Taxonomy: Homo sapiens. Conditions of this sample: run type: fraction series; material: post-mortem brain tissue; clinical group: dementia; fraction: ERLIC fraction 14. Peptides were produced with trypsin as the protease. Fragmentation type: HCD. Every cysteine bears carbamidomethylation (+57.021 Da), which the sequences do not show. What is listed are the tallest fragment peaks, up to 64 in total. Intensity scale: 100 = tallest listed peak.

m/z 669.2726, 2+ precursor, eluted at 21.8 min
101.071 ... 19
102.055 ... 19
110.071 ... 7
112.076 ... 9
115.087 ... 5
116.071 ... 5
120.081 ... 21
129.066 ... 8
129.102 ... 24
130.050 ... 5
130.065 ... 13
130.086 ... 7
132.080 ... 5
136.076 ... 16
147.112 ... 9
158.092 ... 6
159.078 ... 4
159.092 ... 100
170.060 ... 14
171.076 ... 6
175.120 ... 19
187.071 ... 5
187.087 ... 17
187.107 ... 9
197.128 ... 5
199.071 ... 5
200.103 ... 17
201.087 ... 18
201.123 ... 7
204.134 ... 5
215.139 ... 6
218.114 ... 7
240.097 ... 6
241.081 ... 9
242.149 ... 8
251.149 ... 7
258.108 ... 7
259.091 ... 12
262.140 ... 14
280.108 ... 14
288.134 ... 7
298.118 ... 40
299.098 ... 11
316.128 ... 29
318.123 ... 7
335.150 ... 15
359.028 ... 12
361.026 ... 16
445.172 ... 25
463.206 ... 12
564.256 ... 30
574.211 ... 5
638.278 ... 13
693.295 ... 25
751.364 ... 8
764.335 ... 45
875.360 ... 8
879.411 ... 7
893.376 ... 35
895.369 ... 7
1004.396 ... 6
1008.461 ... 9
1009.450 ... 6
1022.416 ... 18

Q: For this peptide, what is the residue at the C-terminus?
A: It is arginine (R).

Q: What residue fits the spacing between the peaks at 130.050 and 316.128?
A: The observed gap, 186.078, agrees with the residue mass of tryptophan (W), 186.079.

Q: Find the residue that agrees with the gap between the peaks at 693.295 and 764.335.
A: The gap is 71.040, which matches alanine (A), residue mass 71.037.

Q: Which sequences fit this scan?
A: [Acetyl]-SWEEAETQCR - secure

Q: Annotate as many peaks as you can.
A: imm. Q = 101.071; a1 = 102.055; b1 = 130.050; y1-NH3 = 158.092; imm. W = 159.092; y1 = 175.120; int(EA) = 201.087; int(EE-H2O) = 241.081; int(EE) = 259.091; a2 = 288.134; b2-H2O = 298.118; b2 = 316.128; y2-NH3 = 318.123; y2 = 335.150; b3 = 445.172; y3 = 463.206; y4 = 564.256; b4 = 574.211; y5 = 693.295; y6 = 764.335; y7-H2O = 875.360; y7 = 893.376; y8-H2O = 1004.396; y8 = 1022.416

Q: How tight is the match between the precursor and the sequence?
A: Calculated m/z 669.2750 implies an error of -3.5 ppm.

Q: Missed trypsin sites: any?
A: No.